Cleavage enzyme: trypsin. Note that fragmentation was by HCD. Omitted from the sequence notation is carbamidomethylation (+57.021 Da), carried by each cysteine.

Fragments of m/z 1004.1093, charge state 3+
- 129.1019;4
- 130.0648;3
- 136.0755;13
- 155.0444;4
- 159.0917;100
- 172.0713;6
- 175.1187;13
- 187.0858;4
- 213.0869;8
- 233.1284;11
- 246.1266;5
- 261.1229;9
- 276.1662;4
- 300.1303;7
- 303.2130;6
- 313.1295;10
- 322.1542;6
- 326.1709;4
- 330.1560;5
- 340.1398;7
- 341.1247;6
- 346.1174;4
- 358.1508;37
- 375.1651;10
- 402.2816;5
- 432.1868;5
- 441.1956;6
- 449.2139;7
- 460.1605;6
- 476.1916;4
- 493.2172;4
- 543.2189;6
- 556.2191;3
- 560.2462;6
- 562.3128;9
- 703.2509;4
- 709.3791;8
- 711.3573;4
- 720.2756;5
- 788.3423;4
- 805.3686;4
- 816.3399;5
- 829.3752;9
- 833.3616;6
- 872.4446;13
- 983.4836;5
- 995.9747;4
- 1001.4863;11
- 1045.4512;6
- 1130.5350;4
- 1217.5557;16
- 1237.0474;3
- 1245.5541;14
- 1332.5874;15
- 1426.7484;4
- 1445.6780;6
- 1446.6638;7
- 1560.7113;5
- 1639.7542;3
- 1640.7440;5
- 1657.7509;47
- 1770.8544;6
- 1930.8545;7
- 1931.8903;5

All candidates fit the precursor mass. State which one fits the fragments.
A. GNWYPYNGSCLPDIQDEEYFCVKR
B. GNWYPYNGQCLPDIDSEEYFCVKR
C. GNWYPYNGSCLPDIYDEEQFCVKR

GNWYPYNGQCLPDIDSEEYFCVKR, option B. Matched fragment ions of the b and y series: 11 for A, 18 for B and 8 for C.

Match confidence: near certain
Marked peaks: imm(Y) = 136.0755, b2-NH3 = 155.0444, imm(W) = 159.0917, b2 = 172.0713, y1 = 175.1187, int PD = 213.0869, int YP-CO = 233.1284, int YP = 261.1229, int NGQ = 300.1303, y2 = 303.2130, int LPD = 326.1709, a3 = 330.1560, b3-H2O = 340.1398, b3-NH3 = 341.1247, int GQC = 346.1174, b3 = 358.1508, int PYN = 375.1651, y3 = 402.2816, int PYNG = 432.1868, int PDID = 441.1956, int NGQC = 460.1605, int PYNGQ = 560.2462, y4 = 562.3128, y5 = 709.3791, int PYNGQC = 720.2756, y13(2+) = 829.3752, y6 = 872.4446, y7-H2O = 983.4836, y7 = 1001.4863, y8 = 1130.5350, y9 = 1217.5557, y20-NH3(2+) = 1237.0474, y20(2+) = 1245.5541, y10 = 1332.5874, y11 = 1445.6780, y12 = 1560.7113, y13-H2O = 1639.7542, y13-H2O+i = 1640.7440, y13 = 1657.7509, y15 = 1930.8545